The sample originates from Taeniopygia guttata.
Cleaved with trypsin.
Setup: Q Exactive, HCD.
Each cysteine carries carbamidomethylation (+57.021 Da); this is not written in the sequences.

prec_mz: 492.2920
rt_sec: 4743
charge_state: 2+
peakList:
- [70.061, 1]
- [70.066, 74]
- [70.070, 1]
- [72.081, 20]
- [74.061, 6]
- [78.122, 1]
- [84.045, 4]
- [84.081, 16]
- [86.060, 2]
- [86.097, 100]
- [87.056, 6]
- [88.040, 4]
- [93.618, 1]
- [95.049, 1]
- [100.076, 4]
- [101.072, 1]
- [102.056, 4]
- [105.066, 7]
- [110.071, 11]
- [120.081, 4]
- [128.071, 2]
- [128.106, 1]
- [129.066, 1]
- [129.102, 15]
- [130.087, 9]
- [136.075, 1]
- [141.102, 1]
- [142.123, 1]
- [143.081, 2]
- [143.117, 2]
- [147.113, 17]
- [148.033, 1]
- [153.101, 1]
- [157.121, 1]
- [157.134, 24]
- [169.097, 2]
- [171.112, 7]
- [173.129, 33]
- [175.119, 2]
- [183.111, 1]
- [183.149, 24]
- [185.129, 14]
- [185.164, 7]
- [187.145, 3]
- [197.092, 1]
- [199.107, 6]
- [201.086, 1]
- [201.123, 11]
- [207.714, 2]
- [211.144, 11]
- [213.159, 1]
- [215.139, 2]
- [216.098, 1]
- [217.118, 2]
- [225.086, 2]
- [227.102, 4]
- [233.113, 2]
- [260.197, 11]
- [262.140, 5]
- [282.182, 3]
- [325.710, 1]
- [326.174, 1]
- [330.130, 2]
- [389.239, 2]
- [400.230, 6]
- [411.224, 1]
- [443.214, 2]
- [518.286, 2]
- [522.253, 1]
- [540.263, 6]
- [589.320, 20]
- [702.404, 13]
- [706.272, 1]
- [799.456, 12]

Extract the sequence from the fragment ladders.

Precursor: m/z 492.2920; charge: 2+; neutral mass: 982.569 Da.

Reading from the C-terminal end, the y series starts at water plus a proton (19.018):
y1 147.113: +128.095 = K
y2 260.197: +113.084 = L/I
y3 389.239: +129.042 = E
y4 518.286: +129.047 = perhaps E
y5 589.320: +71.034 = A
y6 702.404: +113.084 = L/I
y7 799.456: +97.052 = P
Delta mass, final y ion to intact peptide (MH+): 184.12 = a mass that would fit A + L/I

Series: b; read from: N-terminus; start: a proton (1.007):
b2 185.129: +184.122 = a mass that would fit A + L/I
b3 282.182: +97.053 = P

Putting the steps together: {184.122}PLA{129.047}ELK. This is not a full sequence. Read L as L or I.

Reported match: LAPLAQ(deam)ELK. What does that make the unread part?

LA weighs 184.121, for the gap of 184.122.
Q(deam) weighs 129.043, for the gap of 129.047.
Peptide mass: 982.570 Da (calculated).

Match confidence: secure, 99%
Matched peaks:
mz,ion
86.10,Imm-L/I
70.07,Imm-P
157.13,a2
183.15,int PL-CO
589.32,y5
147.11,y1
84.08,Imm-K-NH3
129.10,y1-H2O
185.13,b2
702.40,y6
799.46,y7
211.14,int PL
260.20,y2
130.09,y1-NH3
400.23,y7++
540.26,int PLAQ(deam)E
84.05,Imm-E-H2O
102.06,Imm-E
282.18,b3
330.13,int AQ(deam)E
169.10,int AP
443.21,int LAQ(deam)E
518.29,y4
389.24,y3
201.09,int AQ(deam)
411.22,int PLAQ(deam)
141.10,int AP-CO